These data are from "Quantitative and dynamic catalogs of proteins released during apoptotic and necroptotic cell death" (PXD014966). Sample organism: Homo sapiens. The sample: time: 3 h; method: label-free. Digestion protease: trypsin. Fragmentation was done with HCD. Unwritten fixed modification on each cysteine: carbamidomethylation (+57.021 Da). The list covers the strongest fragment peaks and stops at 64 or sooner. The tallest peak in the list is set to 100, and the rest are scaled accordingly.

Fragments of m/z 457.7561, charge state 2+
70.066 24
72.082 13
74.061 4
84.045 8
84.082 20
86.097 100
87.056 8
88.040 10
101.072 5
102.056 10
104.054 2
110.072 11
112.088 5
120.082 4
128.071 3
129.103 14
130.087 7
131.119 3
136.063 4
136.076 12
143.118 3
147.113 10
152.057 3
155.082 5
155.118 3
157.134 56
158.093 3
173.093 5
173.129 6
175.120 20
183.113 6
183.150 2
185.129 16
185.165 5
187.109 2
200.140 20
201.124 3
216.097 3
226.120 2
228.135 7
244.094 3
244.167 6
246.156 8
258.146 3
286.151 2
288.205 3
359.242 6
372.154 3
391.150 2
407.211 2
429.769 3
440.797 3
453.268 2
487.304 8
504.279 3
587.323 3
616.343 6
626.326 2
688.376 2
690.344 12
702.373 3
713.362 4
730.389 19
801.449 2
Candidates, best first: {"ALNEQIAR": "99%"}
Mods: none
Calculated mass: 913.4981 Da
Precursor error: -0.5 ppm
Matched intensity: 57%
Bonds covered: 6 of 7
Taxon: Homo sapiens
Peak identities:
70.066 24 ?
72.082 13 ?
74.061 4 ?
84.045 8 imm(E-H2O)
84.082 20 ?
86.097 100 imm(L/I)
87.056 8 imm(N)
88.040 10 ?
101.072 5 imm(Q)
102.056 10 imm(E)
104.054 2 ?
110.072 11 ?
112.088 5 imm(R-NH3)
120.082 4 ?
128.071 3 ?
129.103 14 ?
130.087 7 ?
131.119 3 ?
136.063 4 ?
136.076 12 ?
143.118 3 ?
147.113 10 ?
152.057 3 ?
155.082 5 ?
155.118 3 ?
157.134 56 a2
158.093 3 y1-NH3
173.093 5 ?
173.129 6 ?
175.120 20 y1
183.113 6 ?
183.150 2 ?
185.129 16 b2
185.165 5 ?
187.109 2 ?
200.140 20 int. LN-CO
201.124 3 ?
216.097 3 int. NE-CO
226.120 2 ?
228.135 7 int. LN
244.094 3 int. NE
244.167 6 ?
246.156 8 y2
258.146 3 ?
286.151 2 ?
288.205 3 ?
359.242 6 y3
372.154 3 int. NEQ
391.150 2 ?
407.211 2 ?
429.769 3 ?
440.797 3 ?
453.268 2 ?
487.304 8 y4
504.279 3 ?
587.323 3 ?
616.343 6 y5
626.326 2 ?
688.376 2 ?
690.344 12 ?
702.373 3 ?
713.362 4 y6-NH3
730.389 19 y6
801.449 2 ?